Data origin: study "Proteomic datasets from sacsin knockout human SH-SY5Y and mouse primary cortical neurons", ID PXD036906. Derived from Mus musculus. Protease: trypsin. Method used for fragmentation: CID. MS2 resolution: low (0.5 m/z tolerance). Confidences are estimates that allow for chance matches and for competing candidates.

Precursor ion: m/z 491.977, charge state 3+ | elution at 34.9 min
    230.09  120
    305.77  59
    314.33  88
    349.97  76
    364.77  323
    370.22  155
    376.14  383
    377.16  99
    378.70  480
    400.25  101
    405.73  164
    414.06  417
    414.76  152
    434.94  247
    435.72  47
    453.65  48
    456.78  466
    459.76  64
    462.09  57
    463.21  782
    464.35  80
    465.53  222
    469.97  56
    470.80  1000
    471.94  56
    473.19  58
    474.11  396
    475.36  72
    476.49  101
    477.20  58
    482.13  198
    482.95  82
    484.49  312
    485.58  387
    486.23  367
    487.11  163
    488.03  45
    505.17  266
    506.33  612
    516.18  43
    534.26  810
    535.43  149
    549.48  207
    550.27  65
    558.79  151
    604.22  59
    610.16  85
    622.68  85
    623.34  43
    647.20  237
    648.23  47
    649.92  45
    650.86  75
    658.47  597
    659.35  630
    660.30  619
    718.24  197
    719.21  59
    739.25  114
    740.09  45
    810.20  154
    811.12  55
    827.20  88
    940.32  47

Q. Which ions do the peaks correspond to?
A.
376.14	y1
463.21	y2
534.26	y3
647.20	y4
718.24	y5
314.33	b3++
378.70	b4++
414.06	b5++
940.32	b6
470.80	b6++
506.33	b7++
516.18	y3-H2O
482.13	b2-NH3
486.23	p-H2O+++
377.16	y1 13C
464.35	y2 13C
482.95	b2-NH3 13C
535.43	y3 13C
648.23	y4 13C
719.21	y5 13C

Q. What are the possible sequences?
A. [+229.1629]-RLQEALASK[+229.1629]
Match confidence: confident, 99%

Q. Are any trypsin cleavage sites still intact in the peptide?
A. The count is 1, after R1.

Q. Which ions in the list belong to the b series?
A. b3, b4, b5, b6 and b7.

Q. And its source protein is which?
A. Golgin subfamily A member 3 (Golga3, P55937), residues 1005 to 1013.